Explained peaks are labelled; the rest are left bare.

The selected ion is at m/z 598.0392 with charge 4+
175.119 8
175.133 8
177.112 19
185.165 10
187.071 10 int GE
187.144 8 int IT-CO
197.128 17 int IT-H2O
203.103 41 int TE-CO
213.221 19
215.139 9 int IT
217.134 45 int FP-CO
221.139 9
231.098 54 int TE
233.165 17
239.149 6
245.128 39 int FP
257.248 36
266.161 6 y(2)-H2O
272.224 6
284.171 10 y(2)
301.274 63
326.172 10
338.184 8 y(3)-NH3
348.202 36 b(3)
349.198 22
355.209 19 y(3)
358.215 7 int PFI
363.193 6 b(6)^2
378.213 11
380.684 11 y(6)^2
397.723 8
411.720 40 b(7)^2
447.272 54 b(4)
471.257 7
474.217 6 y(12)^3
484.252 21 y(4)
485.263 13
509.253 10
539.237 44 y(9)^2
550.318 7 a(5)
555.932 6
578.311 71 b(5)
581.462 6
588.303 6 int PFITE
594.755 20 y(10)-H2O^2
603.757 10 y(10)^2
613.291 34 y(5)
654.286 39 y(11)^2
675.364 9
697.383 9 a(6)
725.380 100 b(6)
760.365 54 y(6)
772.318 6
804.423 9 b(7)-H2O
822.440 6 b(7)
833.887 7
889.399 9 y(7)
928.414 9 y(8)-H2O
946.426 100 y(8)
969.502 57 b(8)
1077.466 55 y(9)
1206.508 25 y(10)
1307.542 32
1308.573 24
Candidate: PLHVMFPFITEMGEFEEAHK - very high
Modifications: none | Chemical formula: C111H161N25O30S2 | Mass error: -0.2 ppm | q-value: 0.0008 | Species: Paracoccus denitrificans | Neutral mass: 2388.128 Da

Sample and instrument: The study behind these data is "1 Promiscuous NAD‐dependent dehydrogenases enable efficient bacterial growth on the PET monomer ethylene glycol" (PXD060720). Derived from Paracoccus denitrificans SD1. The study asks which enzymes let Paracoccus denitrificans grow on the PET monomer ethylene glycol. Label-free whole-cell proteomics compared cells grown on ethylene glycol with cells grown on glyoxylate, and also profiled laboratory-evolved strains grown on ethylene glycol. Sample details: material: cells. For digestion, trypsin was used. The spectra come from Orbitrap Exploris 480, and fragmentation was by HCD.